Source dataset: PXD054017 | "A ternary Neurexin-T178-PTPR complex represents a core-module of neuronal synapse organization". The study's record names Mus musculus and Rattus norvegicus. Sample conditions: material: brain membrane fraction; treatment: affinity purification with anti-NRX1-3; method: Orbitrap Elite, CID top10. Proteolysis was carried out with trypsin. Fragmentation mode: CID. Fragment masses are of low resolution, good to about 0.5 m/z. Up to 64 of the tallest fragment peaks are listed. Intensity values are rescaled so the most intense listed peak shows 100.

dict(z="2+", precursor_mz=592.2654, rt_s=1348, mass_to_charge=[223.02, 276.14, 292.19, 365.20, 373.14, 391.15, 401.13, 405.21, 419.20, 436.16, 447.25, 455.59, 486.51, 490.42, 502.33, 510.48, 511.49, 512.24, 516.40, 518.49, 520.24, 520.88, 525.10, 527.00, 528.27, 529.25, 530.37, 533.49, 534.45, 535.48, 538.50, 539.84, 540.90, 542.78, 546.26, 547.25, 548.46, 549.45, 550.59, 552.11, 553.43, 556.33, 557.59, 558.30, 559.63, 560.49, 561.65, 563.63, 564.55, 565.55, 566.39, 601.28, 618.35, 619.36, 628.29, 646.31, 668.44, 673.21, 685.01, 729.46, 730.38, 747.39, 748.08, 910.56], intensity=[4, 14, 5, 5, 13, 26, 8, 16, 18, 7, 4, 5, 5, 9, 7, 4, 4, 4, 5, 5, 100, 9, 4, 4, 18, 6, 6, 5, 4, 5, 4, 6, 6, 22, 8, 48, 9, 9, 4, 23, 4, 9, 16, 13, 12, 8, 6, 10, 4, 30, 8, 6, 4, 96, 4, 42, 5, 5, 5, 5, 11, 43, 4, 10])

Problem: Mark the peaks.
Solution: y4 520.24, y5 619.36, b5-H2O 547.25, y6 747.39, b6-H2O 646.31, b4-H2O 419.20, y3 405.21, y2 276.14, y6-NH3 730.38, y7 910.56, y8-H2O++ 490.42, y4-H2O 502.33, y5-H2O 601.28, y6-H2O 729.46

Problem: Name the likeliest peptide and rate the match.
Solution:
* EGSYQVDETR: confident

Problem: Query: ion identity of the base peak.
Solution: m/z 520.24 is y4: the last 4 residues (DETR), charge 1+.

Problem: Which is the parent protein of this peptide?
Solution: Neurexin-3 (Nrxn3, Q6P9K9, Mus musculus), residues 1525 to 1534; number of other genes with the same peptide: 3.

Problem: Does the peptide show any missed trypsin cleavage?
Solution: The peptide contains none.

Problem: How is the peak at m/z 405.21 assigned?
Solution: Identity of m/z 405.21: y3 - the last 3 residues (ETR), charge 1+.